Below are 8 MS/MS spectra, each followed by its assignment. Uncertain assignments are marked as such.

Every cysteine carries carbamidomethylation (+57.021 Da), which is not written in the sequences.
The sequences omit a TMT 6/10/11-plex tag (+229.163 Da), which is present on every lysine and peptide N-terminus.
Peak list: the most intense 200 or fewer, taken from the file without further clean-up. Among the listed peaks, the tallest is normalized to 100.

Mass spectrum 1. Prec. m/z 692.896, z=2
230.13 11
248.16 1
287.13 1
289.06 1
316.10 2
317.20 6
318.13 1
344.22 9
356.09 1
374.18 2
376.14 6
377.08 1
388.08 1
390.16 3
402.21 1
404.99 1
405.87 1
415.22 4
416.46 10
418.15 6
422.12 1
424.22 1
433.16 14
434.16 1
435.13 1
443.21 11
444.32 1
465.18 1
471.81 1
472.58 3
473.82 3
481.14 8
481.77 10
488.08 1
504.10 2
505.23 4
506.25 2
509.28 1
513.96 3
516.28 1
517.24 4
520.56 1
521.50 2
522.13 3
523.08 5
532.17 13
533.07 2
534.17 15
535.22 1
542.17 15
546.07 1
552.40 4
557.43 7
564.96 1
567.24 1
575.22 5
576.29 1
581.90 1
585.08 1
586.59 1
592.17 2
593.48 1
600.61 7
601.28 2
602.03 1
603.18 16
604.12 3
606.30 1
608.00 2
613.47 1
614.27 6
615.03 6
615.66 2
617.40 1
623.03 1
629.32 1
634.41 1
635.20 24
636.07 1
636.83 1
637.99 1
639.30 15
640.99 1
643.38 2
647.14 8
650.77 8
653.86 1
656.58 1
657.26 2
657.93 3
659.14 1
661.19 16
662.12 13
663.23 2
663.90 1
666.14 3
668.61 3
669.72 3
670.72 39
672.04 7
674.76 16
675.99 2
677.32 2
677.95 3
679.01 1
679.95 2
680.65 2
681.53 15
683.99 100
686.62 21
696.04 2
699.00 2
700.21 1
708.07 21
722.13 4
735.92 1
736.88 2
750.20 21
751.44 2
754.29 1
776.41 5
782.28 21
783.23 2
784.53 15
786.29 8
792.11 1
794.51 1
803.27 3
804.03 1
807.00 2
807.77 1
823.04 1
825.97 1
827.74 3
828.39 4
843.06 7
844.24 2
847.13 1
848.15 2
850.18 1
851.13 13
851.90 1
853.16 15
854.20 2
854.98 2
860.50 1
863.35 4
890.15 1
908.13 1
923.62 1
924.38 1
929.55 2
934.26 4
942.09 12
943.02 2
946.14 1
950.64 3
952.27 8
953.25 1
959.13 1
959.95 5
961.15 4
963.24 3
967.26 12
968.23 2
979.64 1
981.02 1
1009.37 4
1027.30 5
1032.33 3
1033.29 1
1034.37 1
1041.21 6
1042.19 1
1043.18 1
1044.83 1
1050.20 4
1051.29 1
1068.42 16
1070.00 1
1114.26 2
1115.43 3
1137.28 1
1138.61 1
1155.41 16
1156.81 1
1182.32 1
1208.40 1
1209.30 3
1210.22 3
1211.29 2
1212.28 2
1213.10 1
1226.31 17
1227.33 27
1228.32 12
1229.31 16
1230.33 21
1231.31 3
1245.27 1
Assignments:
- y1 +K, 376.14
- y2 +G, 433.16
- y3 +T, 534.17
- y4 +T, 635.20
- y5 +F, 782.28
- y7 +NA, 967.26
- y8 +T, 1068.42
- b2 +ST, 418.15
- b3 +N, 532.17
- b4 +A, 603.18
- b5 +F, 750.20
- b7 +TT, 952.27
- b8 +G, 1009.37
- y2-H2O, 415.22
- y3-NH3, 517.24
- b7-H2O, 934.26
- a2, 390.16
- a4, 575.22
- parent-H2O^2, 683.99
- y1 iso1, 377.08
- y2 iso1, 434.16
- b3 iso1, 533.07
- y3 iso1, 535.22
- b4 iso1, 604.12
- y4 iso1, 636.07
- y5 iso1, 783.23
- b7 iso1, 953.25
- y7 iso1, 968.23
Best candidate: STNAFTTGK
Match confidence: 99%

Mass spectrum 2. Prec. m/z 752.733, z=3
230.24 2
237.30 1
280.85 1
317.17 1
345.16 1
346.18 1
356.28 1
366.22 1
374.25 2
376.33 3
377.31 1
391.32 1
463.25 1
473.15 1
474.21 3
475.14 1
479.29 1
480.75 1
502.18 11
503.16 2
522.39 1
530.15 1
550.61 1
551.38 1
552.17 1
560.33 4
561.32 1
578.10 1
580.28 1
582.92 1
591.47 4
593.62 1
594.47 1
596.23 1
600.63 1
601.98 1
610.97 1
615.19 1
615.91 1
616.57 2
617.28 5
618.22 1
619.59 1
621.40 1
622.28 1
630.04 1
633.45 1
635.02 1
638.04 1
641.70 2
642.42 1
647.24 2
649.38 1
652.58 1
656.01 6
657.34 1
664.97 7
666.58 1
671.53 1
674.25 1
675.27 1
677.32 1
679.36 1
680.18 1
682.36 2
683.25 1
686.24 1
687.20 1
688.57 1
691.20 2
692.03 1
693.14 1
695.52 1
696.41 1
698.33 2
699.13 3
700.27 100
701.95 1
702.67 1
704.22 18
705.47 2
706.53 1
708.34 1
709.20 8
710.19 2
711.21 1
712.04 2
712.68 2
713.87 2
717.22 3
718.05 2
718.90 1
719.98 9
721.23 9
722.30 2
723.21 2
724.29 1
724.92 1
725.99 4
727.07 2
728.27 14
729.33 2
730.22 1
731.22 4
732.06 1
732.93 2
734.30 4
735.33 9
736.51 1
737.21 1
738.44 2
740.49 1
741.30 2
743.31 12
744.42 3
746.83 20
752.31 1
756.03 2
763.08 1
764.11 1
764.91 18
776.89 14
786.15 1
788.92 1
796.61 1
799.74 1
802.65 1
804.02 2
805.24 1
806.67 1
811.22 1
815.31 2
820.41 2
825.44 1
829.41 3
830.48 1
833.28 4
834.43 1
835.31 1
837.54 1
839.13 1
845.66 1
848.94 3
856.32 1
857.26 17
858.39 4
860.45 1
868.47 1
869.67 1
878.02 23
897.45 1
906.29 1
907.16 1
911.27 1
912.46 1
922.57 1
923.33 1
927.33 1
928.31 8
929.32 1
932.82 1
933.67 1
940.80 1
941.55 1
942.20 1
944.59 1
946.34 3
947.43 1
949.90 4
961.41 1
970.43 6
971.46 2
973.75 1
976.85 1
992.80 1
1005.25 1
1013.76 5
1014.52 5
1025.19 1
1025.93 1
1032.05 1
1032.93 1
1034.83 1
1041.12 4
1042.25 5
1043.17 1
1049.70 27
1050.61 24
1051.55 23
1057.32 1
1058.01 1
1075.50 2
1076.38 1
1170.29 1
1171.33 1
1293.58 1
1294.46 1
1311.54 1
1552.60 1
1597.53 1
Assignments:
- y3 +PSK, 560.33
- y4 +G, 617.28
- y5 +S, 704.22
- y6 +E, 833.28
- y7 +I, 946.34
- y10^2 +PRE, 664.97
- y11^2 +A, 700.27
- y12^2 +E, 764.91
- y14^2 +PE, 878.02
- y16^2 +GQ, 970.43
- b3 +SGQ, 502.18
- b5 +PE, 728.27
- b6 +E, 857.26
- b7 +A, 928.31
- b9^2 +PR, 591.47
- b12^2 +EIE, 776.89
- b14^2 +SG, 848.94
- a3, 474.21
- parent-H2O^3, 746.83
- b3 iso1, 503.16
- y3 iso1, 561.32
- y4 iso1, 618.22
- b5 iso1, 729.33
- y6 iso1, 834.43
- b6 iso1, 858.39
- b7 iso1, 929.32
- y7 iso1, 947.43
Best candidate: SGQPEEAPREIESGPSK
Match confidence: 99%

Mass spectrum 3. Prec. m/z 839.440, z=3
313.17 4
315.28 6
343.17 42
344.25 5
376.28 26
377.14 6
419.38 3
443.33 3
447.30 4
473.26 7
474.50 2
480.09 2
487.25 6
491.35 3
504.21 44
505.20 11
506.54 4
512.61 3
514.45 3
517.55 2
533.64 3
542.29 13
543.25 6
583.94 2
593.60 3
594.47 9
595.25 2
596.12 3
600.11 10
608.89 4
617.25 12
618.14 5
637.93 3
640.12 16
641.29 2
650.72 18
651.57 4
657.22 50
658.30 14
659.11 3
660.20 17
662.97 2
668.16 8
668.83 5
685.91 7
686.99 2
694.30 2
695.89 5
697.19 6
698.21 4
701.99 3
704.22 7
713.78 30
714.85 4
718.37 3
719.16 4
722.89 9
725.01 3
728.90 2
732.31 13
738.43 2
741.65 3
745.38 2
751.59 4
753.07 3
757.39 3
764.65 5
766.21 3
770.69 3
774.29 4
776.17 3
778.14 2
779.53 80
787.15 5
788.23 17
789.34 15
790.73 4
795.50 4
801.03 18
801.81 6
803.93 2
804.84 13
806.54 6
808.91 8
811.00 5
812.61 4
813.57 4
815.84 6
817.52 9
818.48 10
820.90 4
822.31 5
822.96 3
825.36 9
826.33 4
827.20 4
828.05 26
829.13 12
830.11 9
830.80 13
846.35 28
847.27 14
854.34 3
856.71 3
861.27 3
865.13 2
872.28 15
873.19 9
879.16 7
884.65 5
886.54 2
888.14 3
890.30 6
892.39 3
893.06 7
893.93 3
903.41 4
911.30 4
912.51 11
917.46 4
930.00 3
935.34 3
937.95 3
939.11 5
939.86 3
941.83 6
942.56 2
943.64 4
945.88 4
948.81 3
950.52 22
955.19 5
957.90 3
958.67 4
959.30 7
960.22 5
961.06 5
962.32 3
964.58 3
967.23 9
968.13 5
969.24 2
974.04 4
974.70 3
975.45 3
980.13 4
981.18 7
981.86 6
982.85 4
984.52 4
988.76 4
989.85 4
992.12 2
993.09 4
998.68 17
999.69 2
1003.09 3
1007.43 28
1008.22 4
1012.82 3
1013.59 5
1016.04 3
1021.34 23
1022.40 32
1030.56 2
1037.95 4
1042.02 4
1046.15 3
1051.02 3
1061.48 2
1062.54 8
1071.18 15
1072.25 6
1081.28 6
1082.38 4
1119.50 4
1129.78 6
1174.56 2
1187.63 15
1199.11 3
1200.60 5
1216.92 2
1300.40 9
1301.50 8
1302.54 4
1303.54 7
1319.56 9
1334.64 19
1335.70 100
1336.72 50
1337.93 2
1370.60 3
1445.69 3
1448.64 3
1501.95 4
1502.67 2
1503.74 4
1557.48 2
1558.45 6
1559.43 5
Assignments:
- y1 +K, 376.28
- y2 +Q, 504.21
- y3 +I, 617.25
- y4 +D, 732.31
- y5 +N, 846.35
- b4, 640.12
- b7 +PTE, 967.23
- b9^2 +GY, 594.47
- b10 +I, 1300.40
- b10^2, 650.72
- b12^2 +SG, 722.89
- b13^2 +L, 779.53
- b16^2 +LND, 950.52
- b18^2 +IQ, 1071.18
- b4-H3PO4, 542.29
- b12-H2O^2, 713.78
- b18-H3PO4^2, 1022.40
- y1 iso1, 377.14
- y2 iso1, 505.20
- b4-H3PO4 iso1, 543.25
- y3 iso1, 618.14
- b4 iso1, 641.29
- y5 iso1, 847.27
- b7 iso1, 968.13
- b10 iso1, 1301.50
Best candidate: GS[Phospho]SVPTEGYISGLLNDIQK
Match confidence: 50%
Runners-up: GSS[Phospho]VPTEGYISGLLNDIQK, probability 40%

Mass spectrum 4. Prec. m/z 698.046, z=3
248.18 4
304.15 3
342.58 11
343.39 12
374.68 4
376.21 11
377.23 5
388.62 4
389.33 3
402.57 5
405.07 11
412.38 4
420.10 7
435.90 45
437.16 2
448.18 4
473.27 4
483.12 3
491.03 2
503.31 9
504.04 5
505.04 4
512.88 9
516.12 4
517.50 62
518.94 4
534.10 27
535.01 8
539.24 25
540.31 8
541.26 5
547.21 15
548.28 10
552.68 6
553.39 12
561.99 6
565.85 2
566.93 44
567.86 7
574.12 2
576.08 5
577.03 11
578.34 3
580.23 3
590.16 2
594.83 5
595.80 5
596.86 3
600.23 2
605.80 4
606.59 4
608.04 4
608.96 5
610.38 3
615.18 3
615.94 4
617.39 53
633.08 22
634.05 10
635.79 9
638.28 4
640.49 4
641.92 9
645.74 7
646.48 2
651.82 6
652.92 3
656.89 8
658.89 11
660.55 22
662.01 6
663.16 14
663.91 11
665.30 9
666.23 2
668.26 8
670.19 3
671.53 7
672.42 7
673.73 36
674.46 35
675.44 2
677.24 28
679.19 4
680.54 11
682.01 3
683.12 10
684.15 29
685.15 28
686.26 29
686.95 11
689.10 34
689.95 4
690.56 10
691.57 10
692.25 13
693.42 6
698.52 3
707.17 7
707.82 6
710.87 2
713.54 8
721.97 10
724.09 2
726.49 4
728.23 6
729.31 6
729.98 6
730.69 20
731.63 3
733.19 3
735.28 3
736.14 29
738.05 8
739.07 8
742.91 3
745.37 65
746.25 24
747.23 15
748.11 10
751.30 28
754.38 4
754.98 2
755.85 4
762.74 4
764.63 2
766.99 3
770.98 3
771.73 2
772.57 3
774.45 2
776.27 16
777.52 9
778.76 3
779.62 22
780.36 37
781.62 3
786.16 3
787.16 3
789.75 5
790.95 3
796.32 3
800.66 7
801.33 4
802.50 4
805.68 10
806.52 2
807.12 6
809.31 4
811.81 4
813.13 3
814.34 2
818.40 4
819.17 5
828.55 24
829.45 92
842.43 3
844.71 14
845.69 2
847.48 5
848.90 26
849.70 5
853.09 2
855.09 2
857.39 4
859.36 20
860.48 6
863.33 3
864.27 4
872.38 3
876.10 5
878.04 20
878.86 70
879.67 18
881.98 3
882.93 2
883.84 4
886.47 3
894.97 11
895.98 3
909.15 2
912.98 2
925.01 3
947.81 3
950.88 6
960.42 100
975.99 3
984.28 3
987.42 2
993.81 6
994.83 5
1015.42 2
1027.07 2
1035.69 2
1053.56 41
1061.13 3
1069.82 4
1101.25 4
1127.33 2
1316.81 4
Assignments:
- y2 +ER, 304.15
- y3 +T, 405.07
- y4 +E, 534.10
- y7 +ILV, 859.36
- y11^2, 658.89
- b2 +AF, 448.18
- b5 +NTL, 776.27
- b8^2 +SQN, 553.39
- b9^2 +Q, 617.39
- b10^2 +I, 673.73
- b11^2 +L, 730.69
- b12^2 +V, 780.36
- b13^2 +E, 844.71
- b14^2 +T, 894.97
- parent-H2O^3, 692.25
- y4 iso1, 535.01
- y7 iso1, 860.48
Best candidate: AFNTLSQNQILVETER
Match confidence: 90%

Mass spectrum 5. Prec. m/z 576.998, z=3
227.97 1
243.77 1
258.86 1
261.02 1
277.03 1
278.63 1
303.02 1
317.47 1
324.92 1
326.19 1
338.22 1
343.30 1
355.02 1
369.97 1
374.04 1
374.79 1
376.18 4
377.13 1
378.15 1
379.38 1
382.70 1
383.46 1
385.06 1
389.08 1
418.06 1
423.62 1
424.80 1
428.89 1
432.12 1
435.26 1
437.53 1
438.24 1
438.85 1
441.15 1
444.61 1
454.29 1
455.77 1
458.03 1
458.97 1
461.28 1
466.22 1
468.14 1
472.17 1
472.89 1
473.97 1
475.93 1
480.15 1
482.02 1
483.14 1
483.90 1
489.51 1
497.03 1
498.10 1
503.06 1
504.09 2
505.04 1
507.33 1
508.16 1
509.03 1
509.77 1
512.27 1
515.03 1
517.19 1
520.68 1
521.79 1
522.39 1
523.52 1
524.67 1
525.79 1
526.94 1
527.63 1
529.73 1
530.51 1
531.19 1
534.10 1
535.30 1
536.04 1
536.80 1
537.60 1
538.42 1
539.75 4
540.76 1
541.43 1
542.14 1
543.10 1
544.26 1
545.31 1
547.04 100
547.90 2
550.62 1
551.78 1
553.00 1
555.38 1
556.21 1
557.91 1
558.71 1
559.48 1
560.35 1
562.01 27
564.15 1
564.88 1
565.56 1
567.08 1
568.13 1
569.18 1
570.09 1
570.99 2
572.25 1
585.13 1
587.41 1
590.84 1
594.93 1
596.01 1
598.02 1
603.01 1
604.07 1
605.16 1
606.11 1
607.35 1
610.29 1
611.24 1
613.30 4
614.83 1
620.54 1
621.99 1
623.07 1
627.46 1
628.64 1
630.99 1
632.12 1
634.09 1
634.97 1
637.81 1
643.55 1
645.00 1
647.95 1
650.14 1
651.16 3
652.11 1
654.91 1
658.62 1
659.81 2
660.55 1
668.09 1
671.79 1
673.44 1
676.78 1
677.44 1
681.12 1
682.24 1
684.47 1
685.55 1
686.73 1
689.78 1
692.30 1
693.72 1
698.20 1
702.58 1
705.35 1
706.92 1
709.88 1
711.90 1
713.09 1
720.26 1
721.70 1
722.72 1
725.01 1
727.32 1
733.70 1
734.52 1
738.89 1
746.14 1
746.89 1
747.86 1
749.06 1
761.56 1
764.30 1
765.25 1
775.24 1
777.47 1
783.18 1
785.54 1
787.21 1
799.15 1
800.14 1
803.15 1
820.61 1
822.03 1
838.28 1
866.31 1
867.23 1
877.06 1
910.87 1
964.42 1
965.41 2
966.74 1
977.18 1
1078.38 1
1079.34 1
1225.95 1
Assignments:
- y1 +K, 376.18
- y2 +Q, 504.09
- y3 +M[Oxidation], 651.16
- b7^2, 539.75
- b8^2 +M[Oxidation], 613.30
- y1 iso1, 377.13
- y2 iso1, 505.04
- y3 iso1, 652.11
Best candidate: YIVTCVIM[Oxidation]QK
Match confidence: 90%

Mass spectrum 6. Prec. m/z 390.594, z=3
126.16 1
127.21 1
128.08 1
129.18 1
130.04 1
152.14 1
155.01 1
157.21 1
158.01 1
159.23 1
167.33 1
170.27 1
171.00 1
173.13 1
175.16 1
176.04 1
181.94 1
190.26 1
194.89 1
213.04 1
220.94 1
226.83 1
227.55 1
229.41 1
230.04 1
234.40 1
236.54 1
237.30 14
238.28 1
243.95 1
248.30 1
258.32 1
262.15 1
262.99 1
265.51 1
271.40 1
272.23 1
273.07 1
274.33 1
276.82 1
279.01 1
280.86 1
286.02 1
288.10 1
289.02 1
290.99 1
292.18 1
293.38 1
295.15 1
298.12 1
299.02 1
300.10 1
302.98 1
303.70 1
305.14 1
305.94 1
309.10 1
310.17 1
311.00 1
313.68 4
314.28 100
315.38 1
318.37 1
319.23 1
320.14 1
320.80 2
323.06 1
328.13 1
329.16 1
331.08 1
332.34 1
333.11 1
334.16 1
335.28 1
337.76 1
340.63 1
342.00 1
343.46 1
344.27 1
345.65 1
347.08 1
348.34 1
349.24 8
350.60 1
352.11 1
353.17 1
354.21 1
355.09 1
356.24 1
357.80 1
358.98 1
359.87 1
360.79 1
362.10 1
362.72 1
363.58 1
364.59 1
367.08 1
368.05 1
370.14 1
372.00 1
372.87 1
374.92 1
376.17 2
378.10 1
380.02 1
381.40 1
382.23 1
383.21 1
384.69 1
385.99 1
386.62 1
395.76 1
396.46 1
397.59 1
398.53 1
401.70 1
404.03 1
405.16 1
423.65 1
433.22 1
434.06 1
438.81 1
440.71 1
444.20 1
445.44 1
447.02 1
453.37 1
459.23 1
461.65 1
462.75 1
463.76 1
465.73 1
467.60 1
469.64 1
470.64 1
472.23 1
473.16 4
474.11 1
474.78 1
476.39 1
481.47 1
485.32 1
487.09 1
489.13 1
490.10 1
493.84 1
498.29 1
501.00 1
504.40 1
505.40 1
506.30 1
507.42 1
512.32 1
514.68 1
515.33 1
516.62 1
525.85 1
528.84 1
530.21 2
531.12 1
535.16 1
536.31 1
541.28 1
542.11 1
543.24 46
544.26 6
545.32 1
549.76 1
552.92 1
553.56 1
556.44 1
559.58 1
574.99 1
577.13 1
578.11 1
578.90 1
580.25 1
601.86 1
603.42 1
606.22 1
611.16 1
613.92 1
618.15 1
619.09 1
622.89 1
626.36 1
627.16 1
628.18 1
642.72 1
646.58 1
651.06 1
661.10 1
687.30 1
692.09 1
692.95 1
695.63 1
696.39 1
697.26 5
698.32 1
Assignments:
- y2 +PK, 473.16
- y2^2, 237.30
- y3 +G, 530.21
- y4^2 +P, 314.28
- b3 +TLV, 543.24
- b4^2 +P, 320.80
- b5 +G, 697.26
- b5^2, 349.24
- y2 iso1, 474.11
- y3 iso1, 531.12
- b3 iso1, 544.26
- b5 iso1, 698.32
Best candidate: TLVPGPK
Match confidence: 99%

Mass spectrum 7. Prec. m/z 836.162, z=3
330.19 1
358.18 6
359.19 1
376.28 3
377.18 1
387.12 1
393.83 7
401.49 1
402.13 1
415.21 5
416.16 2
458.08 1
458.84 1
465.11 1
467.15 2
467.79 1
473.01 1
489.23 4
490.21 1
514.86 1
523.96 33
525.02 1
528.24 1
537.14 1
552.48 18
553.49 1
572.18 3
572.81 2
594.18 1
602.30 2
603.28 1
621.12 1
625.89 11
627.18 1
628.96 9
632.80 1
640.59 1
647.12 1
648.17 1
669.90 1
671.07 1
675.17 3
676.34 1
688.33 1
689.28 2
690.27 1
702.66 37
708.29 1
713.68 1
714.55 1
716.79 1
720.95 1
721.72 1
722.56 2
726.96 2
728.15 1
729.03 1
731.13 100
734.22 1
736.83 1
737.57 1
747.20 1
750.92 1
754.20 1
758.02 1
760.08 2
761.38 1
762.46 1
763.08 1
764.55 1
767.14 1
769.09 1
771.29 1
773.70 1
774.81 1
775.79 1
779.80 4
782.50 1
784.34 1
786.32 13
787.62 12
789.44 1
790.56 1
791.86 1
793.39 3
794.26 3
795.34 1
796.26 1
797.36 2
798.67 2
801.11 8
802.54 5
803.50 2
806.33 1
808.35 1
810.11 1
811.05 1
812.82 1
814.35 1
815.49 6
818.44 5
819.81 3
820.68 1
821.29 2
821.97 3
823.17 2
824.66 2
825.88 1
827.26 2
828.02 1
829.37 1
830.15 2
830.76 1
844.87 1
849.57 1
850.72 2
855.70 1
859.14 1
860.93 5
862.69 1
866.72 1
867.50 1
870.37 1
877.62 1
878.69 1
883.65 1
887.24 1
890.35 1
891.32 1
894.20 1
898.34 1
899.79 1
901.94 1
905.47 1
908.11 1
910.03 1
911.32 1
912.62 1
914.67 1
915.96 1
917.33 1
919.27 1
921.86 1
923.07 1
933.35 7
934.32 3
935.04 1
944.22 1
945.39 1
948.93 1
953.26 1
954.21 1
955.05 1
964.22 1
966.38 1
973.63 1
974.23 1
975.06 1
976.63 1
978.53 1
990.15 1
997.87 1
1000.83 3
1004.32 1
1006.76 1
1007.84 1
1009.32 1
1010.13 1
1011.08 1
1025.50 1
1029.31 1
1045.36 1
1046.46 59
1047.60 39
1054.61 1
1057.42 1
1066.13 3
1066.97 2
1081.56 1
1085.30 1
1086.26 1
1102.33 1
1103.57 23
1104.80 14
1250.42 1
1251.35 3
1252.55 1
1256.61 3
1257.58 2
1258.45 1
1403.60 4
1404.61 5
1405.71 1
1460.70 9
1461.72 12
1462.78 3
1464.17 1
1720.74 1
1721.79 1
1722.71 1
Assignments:
- y1 +K, 376.28
- y2 +L, 489.23
- y5 +PSL, 786.32
- y5^2, 393.83
- y8 +GPY, 1103.57
- y8^2, 552.48
- y9^2 +F, 625.89
- y12^2 +IPL, 787.62
- b6, 933.35
- b8^2 +IP, 572.18
- b9 +L, 1256.61
- b9^2, 628.96
- b10 +F, 1403.60
- b10^2, 702.66
- b12^2 +GP, 779.80
- b13^2 +Y, 860.93
- y1-H2O, 358.18
- y7^2 or b7^2, 523.96
- y11^2 or b11^2, 731.13
- y7 or b7, 1046.46
- y11 or b11, 1460.70
- y1-H2O iso1, 359.19
- y1 iso1, 377.18
- y2 iso1, 490.21
- b6 iso1, 934.32
- b9 iso1, 1257.58
Best candidate: ELFNSIIPLFGPYPSLLK
Match confidence: 99%

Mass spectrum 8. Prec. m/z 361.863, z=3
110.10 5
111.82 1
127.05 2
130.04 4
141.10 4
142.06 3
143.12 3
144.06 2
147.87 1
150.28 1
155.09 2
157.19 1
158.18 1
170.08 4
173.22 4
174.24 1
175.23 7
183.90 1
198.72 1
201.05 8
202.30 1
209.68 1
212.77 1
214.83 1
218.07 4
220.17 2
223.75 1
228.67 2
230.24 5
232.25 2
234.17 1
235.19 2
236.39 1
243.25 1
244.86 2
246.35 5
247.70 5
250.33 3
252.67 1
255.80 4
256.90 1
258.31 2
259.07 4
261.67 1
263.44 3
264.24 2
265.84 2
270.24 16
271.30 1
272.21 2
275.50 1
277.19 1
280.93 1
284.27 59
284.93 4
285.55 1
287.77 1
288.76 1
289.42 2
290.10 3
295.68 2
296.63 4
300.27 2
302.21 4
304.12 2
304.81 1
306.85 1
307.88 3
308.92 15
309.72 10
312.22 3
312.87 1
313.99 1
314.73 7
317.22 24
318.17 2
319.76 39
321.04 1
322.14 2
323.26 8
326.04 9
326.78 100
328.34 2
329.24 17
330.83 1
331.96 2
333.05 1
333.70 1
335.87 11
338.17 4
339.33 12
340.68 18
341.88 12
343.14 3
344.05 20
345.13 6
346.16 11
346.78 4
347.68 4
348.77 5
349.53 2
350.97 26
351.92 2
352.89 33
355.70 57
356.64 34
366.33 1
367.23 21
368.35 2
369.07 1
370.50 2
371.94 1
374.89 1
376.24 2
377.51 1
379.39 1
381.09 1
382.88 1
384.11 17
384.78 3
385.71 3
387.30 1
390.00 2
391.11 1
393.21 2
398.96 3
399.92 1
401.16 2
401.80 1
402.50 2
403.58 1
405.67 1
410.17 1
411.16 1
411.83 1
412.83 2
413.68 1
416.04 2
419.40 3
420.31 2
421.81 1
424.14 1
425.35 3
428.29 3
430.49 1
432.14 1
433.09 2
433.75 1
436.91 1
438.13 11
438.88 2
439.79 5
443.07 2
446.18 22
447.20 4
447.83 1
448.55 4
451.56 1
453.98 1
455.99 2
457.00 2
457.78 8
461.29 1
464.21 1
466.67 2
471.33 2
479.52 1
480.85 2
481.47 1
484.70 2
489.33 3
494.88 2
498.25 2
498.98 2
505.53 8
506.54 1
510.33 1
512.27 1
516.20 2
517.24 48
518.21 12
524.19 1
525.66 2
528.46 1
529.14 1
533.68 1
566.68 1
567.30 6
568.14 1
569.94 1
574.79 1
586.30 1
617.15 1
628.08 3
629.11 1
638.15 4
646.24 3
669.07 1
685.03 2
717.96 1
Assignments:
- y3 +AAR, 317.22
- y4 +E, 446.18
- y5 +A, 517.24
- y6 +E, 646.24
- b1 +H, 367.23
- b2 +A, 438.13
- b3 +E, 567.30
- b3^2, 284.27
- b4^2 +A, 319.76
- b5^2 +E, 384.11
- parent-H2O^3, 355.70
- Imm-H, 110.10
- b1 iso1, 368.35
- y4 iso1, 447.20
- y5 iso1, 518.21
- b3 iso1, 568.14
Best candidate: HAEAEAAR
Match confidence: 99%

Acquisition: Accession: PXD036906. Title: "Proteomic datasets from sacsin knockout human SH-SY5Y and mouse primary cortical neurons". Species sampled: Mus musculus. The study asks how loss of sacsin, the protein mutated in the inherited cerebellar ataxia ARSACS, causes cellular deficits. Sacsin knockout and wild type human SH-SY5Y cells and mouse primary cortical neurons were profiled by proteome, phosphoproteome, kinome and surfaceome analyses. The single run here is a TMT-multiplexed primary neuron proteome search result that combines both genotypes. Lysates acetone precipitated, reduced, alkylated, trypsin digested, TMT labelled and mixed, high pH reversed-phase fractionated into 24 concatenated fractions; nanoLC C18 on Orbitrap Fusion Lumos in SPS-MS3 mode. Proteolytic enzyme: trypsin. Ion dissociation was performed by CID. Fragment m/z values are accurate only to about 0.5.